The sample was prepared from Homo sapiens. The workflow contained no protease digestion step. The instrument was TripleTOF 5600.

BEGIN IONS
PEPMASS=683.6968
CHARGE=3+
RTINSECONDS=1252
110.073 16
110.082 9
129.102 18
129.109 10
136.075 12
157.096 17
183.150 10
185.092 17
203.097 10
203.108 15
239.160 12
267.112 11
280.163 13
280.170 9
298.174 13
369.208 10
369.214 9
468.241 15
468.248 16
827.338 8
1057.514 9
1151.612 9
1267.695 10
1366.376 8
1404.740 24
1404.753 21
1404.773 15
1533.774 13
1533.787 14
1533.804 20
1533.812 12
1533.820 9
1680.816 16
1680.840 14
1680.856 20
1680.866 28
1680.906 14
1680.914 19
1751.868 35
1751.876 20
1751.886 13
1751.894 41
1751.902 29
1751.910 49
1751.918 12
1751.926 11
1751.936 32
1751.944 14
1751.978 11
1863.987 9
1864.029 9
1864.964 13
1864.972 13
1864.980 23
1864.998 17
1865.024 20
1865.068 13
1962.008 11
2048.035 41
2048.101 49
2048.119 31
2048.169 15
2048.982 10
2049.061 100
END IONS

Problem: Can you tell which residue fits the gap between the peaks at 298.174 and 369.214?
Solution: Observed 71.040, residue mass 71.037, matched to alanine (A).

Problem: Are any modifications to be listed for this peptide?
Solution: No, none to report.

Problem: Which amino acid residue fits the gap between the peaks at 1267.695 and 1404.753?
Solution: Subtraction gives 137.058, which matches the residue mass of histidine (H) (137.059).

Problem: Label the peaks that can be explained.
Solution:
| m/z | ion |
|---|---|
| 468.248 | y5 |
| 1267.695 | y12 |
| 1404.753 | y13 |
| 1533.787 | y14 |
| 1680.866 | y15 |
| 1751.902 | y16 |
| 1864.980 | y17 |
| 185.092 | b2 |
| 298.174 | b3 |
| 369.214 | b4 |
| 1151.612 | y11-NH3 |
| 280.163 | b3-H2O |
| 157.096 | a2 |
| 2049.061 | parent |
| 110.073 | H immonium |

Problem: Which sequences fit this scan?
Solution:
1. SPLAFEHVMTRGVRPPAPS - very strong

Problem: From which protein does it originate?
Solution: Sortilin-related receptor (SORL1, Q92673), residues 1829 to 1847.

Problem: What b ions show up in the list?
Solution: b2, b3 and b4.

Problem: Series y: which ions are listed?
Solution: y5, y12, y13, y14, y15, y16 and y17.

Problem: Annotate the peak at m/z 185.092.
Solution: The signal at m/z 185.092 corresponds to b2, namely the first 2 residues (SP), charge 1+.